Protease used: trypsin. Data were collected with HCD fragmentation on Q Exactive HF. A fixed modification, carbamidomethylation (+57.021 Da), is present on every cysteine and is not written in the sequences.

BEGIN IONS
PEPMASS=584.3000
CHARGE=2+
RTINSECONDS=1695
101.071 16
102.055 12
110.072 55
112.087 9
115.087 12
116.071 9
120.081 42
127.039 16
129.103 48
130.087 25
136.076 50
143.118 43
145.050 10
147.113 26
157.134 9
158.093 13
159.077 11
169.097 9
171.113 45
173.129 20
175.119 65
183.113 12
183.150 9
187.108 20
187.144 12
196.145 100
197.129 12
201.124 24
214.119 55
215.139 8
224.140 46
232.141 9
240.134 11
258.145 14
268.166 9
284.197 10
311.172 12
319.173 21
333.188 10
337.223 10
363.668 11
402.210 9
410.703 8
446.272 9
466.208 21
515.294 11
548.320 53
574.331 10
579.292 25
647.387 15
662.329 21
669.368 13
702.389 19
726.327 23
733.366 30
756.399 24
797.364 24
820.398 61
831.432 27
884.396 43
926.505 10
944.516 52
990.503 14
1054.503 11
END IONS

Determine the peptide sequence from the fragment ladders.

Charge 2+ and m/z 584.3000 put the neutral mass of the precursor at 1166.585 Da.

Starting from water plus a proton (19.018), the y series reads from the C-terminus:
y1 175.119: +156.101 = R
y3 319.173: +144.054 = a mass that would fit G + S
y4 466.208: +147.035 = M(+15.99)
y5 579.292: +113.084 = L/I
y6 726.327: +147.035 = M(+15.99)
y7 797.364: +71.037 = A
y8 884.396: +87.032 = S
y10 1054.503: +170.107 = a mass that would fit A + V, or G + L/I
The gap from the last y ion to the whole peptide (MH+) is 113.09, which corresponds to L/I

The b-ion series, read from the N-terminus, with a start of 1.007 (one proton):
b2 171.113: +170.106 = a mass that would fit A + V, or G + L/I
b3 284.197: +113.084 = L/I
b(n) 702.389: +418.192 = a stretch that the mass alone does not identify

Across the two ladders, b 171.113 to the complement of y 1054.503: 57.02 = G

So far the sequence reads LGLSAM(+15.99)LM(+15.99)<gap 144.054>R, with masses in place of the unread parts. I and L are not distinguished.

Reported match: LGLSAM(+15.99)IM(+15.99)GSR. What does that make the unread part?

GS weighs 144.053, for the gap of 144.054.
Peptide mass: 1166.579 Da (calculated).

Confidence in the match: firm
Annotation: R-NH3 immonium 112.09, a2 143.12, y1-NH3 158.09, b2 171.11, y1 175.12, int(GLS-H2O) 240.13, int(GLS) 258.15, b3 284.20, y3 319.17, y6^2 363.67, y4-CH4SO 402.21, y4 466.21, y5-CH4SO 515.29, y5 579.29, y6-CH4SO 662.33, b7 702.39, y6 726.33, y7-CH4SO 733.37, y7 797.36, y8-CH4SO 820.40, y8 884.40, y10-CH4SO 990.50, y10 1054.50